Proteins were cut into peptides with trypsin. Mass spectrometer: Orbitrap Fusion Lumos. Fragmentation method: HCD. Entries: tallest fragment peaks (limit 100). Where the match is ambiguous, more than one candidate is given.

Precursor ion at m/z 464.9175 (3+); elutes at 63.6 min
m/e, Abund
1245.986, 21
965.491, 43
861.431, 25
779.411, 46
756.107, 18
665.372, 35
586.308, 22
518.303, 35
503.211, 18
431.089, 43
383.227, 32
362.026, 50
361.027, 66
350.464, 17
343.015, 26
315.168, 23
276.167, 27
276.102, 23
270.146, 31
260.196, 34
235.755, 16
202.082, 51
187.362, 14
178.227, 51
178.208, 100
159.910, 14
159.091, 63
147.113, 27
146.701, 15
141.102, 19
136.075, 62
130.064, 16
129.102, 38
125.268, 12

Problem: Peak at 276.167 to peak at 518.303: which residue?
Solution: The residue mass of lysine (K) with a diglycine remnant of ubiquitin is 242.138, which matches the gap of 242.136.

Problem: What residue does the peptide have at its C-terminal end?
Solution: Arginine, i.e. R.

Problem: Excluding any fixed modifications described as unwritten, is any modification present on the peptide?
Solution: Yes, the peptide carries a diglycine remnant of ubiquitin on K8.

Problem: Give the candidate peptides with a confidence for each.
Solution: SNLIWNFK(+114.04)TR, 99%

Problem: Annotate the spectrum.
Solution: [(159.091, "imm W"), (202.082, "b2"), (276.167, "y2"), (315.168, "b3"), (518.303, "y3"), (665.372, "y4"), (779.411, "y5"), (965.491, "y6")]